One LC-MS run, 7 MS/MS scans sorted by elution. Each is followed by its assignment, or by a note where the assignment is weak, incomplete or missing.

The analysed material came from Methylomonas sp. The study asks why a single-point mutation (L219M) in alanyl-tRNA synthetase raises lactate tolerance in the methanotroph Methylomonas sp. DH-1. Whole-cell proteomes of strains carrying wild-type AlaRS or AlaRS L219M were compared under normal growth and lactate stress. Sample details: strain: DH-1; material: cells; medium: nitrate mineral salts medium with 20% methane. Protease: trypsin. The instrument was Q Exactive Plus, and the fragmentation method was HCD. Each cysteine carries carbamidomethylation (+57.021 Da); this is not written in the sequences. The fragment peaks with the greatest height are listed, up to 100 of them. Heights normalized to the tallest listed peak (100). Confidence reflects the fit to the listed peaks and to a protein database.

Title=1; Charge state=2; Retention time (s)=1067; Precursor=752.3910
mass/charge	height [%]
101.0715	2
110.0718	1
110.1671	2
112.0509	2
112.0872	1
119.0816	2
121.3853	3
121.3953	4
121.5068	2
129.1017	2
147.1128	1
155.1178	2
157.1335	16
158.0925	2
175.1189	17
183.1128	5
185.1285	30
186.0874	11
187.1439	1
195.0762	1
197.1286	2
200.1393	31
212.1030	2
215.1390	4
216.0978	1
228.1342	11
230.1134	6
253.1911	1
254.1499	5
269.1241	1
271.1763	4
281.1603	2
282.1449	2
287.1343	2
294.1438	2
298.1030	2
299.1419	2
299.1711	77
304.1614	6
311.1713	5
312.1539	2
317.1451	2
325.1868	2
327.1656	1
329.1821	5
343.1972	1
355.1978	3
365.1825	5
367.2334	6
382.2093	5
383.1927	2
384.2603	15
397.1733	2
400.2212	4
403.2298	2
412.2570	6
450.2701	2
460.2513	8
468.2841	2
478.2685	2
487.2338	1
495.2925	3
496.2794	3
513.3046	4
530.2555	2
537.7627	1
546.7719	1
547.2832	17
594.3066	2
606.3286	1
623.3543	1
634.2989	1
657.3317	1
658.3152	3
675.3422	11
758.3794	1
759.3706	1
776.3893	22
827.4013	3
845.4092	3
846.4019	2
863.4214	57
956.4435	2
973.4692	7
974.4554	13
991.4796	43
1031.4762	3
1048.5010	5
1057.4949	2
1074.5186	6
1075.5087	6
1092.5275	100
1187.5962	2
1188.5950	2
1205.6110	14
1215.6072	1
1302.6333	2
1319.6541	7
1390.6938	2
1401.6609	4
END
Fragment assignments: 175.1189 is y1+ +R, 304.1614 is y2+ +E, 403.2298 is y3+ +V, 460.2513 is y4+ +G, 547.2832 is y5+ +S, 675.3422 is y6+ +Q, 776.3893 is y7+ +T, 863.4214 is y8+ +S, 991.4796 is y9+ +Q, 1092.5275 is y10+ +T, 546.7719 is y10++, 1205.6110 is y11+ +I, 1319.6541 is y12+ +N, 1390.6938 is y13+ +A, 185.1285 is b2+ +LA, 299.1711 is b3+ +N, 412.2570 is b4+ +I, 513.3046 is b5+ +T, 158.0925 is y1-NH3+, 287.1343 is y2-NH3+, 530.2555 is y5-NH3+, 657.3317 is y6-H2O+, 658.3152 is y6-NH3+, 758.3794 is y7-H2O+, 845.4092 is y8-H2O+, 846.4019 is y8-NH3+, 973.4692 is y9-H2O+, 974.4554 is y9-NH3+, 487.2338 is y9-H2O++, 1074.5186 is y10-H2O+, 1075.5087 is y10-NH3+, 537.7627 is y10-H2O++, 1187.5962 is y11-H2O+, 1188.5950 is y11-NH3+, 594.3066 is y11-H2O++, 1302.6333 is y12-NH3+, 281.1603 is b3-H2O+, 282.1449 is b3-NH3+, 495.2925 is b5-H2O+, 496.2794 is b5-NH3+, 623.3543 is b6-H2O+, 157.1335 is a2+, 271.1763 is a3+, 384.2603 is a4+, 186.0874 is internal AN, 187.1439 is internal IT-CO, 197.1286 is internal IT-H2O, 200.1393 is internal NI-CO, 212.1030 is internal TQ-H2O, 215.1390 is internal IT, 216.0978 is internal QS, 228.1342 is internal NI, 230.1134 is internal TQ, 311.1713 is internal NIT-H2O, 317.1451 is internal TQS, 325.1868 is internal ITQ-H2O, 329.1821 is internal NIT, 343.1972 is internal ITQ, 400.2212 is internal ANIT, 101.0715 is Q immonium, 112.0872 is R-NH3 immonium
Peptide: LANITQSTQSGVER
Conf.: confident

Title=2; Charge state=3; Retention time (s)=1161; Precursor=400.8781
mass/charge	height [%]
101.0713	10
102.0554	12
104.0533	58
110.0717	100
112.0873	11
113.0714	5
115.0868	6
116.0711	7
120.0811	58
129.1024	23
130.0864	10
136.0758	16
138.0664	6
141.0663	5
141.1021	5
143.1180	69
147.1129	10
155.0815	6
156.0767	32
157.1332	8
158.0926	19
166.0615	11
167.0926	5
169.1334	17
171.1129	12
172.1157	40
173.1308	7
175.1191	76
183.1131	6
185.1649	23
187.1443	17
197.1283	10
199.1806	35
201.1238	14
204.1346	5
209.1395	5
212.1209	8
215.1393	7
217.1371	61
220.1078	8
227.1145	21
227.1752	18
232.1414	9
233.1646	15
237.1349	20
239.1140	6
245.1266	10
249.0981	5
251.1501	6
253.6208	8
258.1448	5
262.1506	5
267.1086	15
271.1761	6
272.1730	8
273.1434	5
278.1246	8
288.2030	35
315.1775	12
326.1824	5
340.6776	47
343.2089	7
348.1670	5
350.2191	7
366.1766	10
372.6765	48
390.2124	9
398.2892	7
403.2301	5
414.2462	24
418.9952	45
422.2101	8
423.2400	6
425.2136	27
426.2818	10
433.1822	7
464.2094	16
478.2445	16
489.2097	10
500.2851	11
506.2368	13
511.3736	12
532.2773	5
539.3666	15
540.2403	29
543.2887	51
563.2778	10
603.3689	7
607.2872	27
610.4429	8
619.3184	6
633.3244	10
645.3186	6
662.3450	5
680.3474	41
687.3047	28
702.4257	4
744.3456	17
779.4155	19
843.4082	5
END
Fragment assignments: 175.1191 is y1+ +R, 232.1414 is y2+ +G, 478.2445 is y4+ +VM(+15.99), 607.2872 is y5+ +E, 744.3456 is y6+ +H, 372.6765 is y6++, 843.4082 is y7+ +V, 422.2101 is y7++, 158.0926 is y1-NH3+, 315.1775 is y3-CH4SO+, 414.2462 is y4-CH4SO+, 543.2887 is y5-CH4SO+, 680.3474 is y6-CH4SO+, 340.6776 is y6-CH4SO++, 779.4155 is y7-CH4SO+, 390.2124 is y7-CH4SO++, 217.1371 is a2+, 348.1670 is internal VHE-H2O, 350.2191 is internal IVH, 366.1766 is internal VHE, 102.0554 is E immonium, 104.0533 is M immonium, 110.0717 is H immonium, 112.0873 is R-NH3 immonium
Peptide: MLIVHEVM(+15.99)GR
Conf.: confident

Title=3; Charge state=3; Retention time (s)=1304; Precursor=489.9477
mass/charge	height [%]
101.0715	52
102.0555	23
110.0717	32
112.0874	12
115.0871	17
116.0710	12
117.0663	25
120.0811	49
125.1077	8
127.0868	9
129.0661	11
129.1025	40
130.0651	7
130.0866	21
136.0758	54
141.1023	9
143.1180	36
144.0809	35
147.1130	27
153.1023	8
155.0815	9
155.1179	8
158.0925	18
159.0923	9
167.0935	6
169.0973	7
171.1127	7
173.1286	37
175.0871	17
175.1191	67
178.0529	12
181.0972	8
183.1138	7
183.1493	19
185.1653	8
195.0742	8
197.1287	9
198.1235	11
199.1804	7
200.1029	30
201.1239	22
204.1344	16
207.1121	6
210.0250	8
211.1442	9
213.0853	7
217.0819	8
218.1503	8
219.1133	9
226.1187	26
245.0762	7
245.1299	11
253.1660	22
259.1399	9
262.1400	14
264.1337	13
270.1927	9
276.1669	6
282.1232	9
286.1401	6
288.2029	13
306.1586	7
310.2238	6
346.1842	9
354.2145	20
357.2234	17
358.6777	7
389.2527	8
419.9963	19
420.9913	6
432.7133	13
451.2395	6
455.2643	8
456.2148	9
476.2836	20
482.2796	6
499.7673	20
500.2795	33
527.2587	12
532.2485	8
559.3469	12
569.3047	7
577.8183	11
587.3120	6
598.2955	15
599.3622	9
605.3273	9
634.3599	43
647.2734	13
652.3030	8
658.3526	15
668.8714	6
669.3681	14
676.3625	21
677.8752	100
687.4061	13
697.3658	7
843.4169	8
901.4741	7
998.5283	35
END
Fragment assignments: 175.1191 is y1+ +R, 276.1669 is y2+ +T, 389.2527 is y3+ +L, 476.2836 is y4+ +S, 605.3273 is y5+ +E, 676.3625 is y6+ +A, 901.4741 is y8+ +PQ, 451.2395 is y8++, 998.5283 is y9+ +P, 499.7673 is y9++, 577.8183 is y10++ +R, 634.3599 is y11++ +L, 677.8752 is y12++ +S, 201.1239 is b2+ +LS, 158.0925 is y1-NH3+, 259.1399 is y2-NH3+, 587.3120 is y5-H2O+, 658.3526 is y6-H2O+, 569.3047 is y10-NH3++, 668.8714 is y12-H2O++, 669.3681 is y12-NH3++, 183.1138 is b2-H2O+, 173.1286 is a2+, 357.2234 is internal SLR, 101.0715 is Q immonium, 102.0555 is E immonium, 112.0874 is R-NH3 immonium
Peptide: LSLRPPQAESLTR
Conf.: confident

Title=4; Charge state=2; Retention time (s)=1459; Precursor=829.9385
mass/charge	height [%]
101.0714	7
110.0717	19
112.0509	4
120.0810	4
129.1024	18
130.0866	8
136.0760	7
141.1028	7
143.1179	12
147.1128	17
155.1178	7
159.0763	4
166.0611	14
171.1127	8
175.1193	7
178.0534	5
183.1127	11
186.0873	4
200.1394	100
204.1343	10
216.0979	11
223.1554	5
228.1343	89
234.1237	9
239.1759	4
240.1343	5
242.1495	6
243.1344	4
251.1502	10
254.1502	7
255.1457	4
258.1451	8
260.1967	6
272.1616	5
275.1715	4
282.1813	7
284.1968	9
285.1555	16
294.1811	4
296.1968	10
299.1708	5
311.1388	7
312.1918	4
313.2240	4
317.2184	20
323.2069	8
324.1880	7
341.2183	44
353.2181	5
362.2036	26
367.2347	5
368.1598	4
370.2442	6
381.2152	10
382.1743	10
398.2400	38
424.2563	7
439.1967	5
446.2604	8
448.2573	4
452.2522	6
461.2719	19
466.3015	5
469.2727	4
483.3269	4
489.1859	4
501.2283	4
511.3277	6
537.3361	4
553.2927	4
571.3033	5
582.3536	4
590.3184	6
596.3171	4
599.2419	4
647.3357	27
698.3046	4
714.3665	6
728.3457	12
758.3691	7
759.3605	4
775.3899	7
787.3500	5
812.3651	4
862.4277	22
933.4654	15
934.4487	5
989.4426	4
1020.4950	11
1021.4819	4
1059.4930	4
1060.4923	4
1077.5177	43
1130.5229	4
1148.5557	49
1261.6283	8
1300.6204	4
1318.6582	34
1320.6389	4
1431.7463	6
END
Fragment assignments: 147.1128 is y1+ +K, 275.1715 is y2+ +Q, 362.2036 is y3+ +S, 461.2719 is y4+ +V, 590.3184 is y5+ +E, 647.3357 is y6+ +G, 775.3899 is y7+ +Q, 862.4277 is y8+ +S, 933.4654 is y9+ +A, 1020.4950 is y10+ +S, 1077.5177 is y11+ +G, 1148.5557 is y12+ +A, 1261.6283 is y13+ +I, 1318.6582 is y14+ +G, 1431.7463 is y15+ +I, 228.1343 is b2+ +NL, 341.2183 is b3+ +I, 398.2400 is b4+ +G, 511.3277 is b5+ +I, 129.1024 is y1-H2O+, 130.0866 is y1-NH3+, 258.1451 is y2-NH3+, 758.3691 is y7-NH3+, 1060.4923 is y11-NH3+, 323.2069 is b3-H2O+, 324.1880 is b3-NH3+, 381.2152 is b4-NH3+, 200.1394 is a2+, 313.2240 is a3+, 370.2442 is a4+, 483.3269 is a5+, 143.1179 is internal IG-CO, 159.0763 is internal SA, 171.1127 is internal IG, 186.0873 is internal QG, 216.0979 is internal SQ, 242.1495 is internal GIA, 284.1968 is internal LIG, 299.1708 is internal GIAG, 101.0714 is Q immonium
Peptide: NLIGIAGSASQGEVSQK
Conf.: possible
Other candidates: NLLGIAGSASQGEVSQK [possible]

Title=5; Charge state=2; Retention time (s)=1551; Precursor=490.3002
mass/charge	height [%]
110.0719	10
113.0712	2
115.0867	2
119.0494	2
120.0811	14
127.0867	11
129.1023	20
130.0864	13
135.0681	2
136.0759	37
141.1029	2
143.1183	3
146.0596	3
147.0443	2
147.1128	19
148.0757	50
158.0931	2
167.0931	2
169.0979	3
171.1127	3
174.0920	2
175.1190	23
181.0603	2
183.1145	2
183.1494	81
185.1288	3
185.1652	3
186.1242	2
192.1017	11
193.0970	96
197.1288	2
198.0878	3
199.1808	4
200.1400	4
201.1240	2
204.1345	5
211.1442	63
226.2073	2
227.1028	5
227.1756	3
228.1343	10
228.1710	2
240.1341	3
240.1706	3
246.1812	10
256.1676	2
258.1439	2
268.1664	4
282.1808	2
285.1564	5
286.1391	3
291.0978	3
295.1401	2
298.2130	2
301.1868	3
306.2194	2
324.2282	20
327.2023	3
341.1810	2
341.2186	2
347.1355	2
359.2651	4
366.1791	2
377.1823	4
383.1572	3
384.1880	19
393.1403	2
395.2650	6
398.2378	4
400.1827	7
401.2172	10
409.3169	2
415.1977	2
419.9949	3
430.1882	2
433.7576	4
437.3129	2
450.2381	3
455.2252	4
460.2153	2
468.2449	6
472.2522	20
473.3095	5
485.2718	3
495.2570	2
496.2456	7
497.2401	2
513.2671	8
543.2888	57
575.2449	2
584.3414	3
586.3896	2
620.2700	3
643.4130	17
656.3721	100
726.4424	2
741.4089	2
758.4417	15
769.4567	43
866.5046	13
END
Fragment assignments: 175.1190 is y1+ +R, 401.2172 is y3+ +PE, 472.2522 is y4+ +A, 543.2888 is y5+ +A, 656.3721 is y6+ +L, 769.4567 is y7+ +I, 866.5046 is y8+ +P, 433.7576 is y8++, 211.1442 is b2+ +LP, 324.2282 is b3+ +I, 437.3129 is b4+ +L, 158.0931 is y1-NH3+, 384.1880 is y3-NH3+, 455.2252 is y4-NH3+, 306.2194 is b3-H2O+, 183.1494 is a2+, 409.3169 is a4+, 141.1029 is internal AP-CO, 169.0979 is internal AP, 185.1288 is internal LA, 199.1808 is internal IL-CO, 227.1028 is internal PE, 227.1756 is internal IL, 240.1341 is internal AAP, 256.1676 is internal LAA, 298.2130 is internal ILA, 395.2650 is internal PILA
Peptide: LPILAAPER
Conf.: confident

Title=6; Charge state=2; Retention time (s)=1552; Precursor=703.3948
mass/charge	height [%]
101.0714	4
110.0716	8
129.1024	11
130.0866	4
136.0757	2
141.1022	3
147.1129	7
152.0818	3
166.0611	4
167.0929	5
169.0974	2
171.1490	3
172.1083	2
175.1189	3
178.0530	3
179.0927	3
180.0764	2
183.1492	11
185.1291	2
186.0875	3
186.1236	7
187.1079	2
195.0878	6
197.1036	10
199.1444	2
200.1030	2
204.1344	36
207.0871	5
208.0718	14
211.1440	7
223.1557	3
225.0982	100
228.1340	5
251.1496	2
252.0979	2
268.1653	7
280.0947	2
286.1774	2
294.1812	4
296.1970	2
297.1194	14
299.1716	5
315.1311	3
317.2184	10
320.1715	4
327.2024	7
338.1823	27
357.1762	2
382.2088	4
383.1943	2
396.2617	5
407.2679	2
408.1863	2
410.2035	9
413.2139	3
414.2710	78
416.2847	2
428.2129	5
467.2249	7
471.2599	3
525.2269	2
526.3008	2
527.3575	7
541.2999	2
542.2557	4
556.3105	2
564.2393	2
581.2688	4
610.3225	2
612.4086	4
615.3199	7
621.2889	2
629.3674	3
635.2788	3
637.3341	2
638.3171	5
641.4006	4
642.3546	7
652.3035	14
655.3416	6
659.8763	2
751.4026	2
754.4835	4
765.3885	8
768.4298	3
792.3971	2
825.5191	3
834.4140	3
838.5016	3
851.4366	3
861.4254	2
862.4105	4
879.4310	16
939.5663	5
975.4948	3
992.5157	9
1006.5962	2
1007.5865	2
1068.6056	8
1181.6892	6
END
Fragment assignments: 147.1129 is y1+ +K, 204.1344 is y2+ +G, 317.2184 is y3+ +L, 414.2710 is y4+ +P, 527.3575 is y5+ +I, 641.4006 is y6+ +N, 754.4835 is y7+ +L, 825.5191 is y8+ +A, 939.5663 is y9+ +N, 1068.6056 is y10+ +E, 1181.6892 is y11+ +I, 659.8763 is y12++ +H, 225.0982 is b2+ +SH, 338.1823 is b3+ +I, 467.2249 is b4+ +E, 581.2688 is b5+ +N, 652.3035 is b6+ +A, 765.3885 is b7+ +L, 383.1943 is b7++, 879.4310 is b8+ +N, 992.5157 is b9+ +I, 129.1024 is y1-H2O+, 130.0866 is y1-NH3+, 186.1236 is y2-H2O+, 187.1079 is y2-NH3+, 396.2617 is y4-H2O+, 207.0871 is b2-H2O+, 320.1715 is b3-H2O+, 564.2393 is b5-NH3+, 635.2788 is b6-NH3+, 861.4254 is b8-H2O+, 862.4105 is b8-NH3+, 975.4948 is b9-NH3+, 197.1036 is a2+, 851.4366 is a8+, 183.1492 is internal IP-CO, 185.1291 is internal AL, 186.0875 is internal NA, 211.1440 is internal IP, 223.1557 is internal HI-CO, 228.1340 is internal LN, 251.1496 is internal HI, 268.1653 is internal PLG, 297.1194 is internal ENA-H2O, 299.1716 is internal NAL, 315.1311 is internal ENA, 357.1762 is internal IEN, 413.2139 is internal NALN, 428.2129 is internal IENA, 110.0716 is H immonium
Peptide: SHIENALNIPLGK
Conf.: probable

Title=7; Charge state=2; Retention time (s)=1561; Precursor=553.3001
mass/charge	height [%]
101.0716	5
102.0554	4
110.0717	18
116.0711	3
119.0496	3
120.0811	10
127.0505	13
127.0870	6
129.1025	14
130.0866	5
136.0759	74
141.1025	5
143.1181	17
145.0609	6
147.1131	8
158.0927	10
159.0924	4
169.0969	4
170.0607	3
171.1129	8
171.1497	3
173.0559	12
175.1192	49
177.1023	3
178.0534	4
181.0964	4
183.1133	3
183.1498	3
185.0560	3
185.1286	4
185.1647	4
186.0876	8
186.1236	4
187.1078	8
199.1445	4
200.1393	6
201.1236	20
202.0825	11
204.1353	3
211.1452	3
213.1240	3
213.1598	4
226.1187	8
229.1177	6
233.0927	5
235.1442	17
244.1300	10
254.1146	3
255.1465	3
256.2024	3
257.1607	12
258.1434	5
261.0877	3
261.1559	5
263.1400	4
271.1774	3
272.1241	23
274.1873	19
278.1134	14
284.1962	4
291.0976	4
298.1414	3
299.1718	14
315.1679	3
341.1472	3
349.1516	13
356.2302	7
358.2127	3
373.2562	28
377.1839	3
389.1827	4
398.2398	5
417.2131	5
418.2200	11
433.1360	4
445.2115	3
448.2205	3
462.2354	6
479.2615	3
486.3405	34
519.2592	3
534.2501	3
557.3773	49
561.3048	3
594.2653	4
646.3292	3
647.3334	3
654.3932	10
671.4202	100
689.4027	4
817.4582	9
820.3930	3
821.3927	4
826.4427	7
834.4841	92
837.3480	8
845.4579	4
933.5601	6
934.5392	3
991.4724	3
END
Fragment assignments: 175.1192 is y1+ +R, 274.1873 is y2+ +V, 373.2562 is y3+ +V, 486.3405 is y4+ +L, 557.3773 is y5+ +A, 671.4202 is y6+ +N, 834.4841 is y7+ +Y, 933.5601 is y8+ +V, 173.0559 is b2+ +GD, 272.1241 is b3+ +V, 158.0927 is y1-NH3+, 257.1607 is y2-NH3+, 356.2302 is y3-NH3+, 654.3932 is y6-NH3+, 817.4582 is y7-NH3+, 254.1146 is b3-H2O+, 145.0609 is a2+, 244.1300 is a3+, 171.1497 is internal VV-CO, 185.1286 is internal AL, 185.1647 is internal LV-CO, 186.0876 is internal NA, 199.1445 is internal VV, 213.1598 is internal LV, 235.1442 is internal VY-CO, 263.1400 is internal VY, 278.1134 is internal YN, 284.1962 is internal ALV, 299.1718 is internal NAL, 349.1516 is internal YNA, 377.1839 is internal VYN, 398.2398 is internal NALV, 448.2205 is internal VYNA, 462.2354 is internal YNAL, 136.0759 is Y immonium
Peptide: GDVYNALVVR
Conf.: probable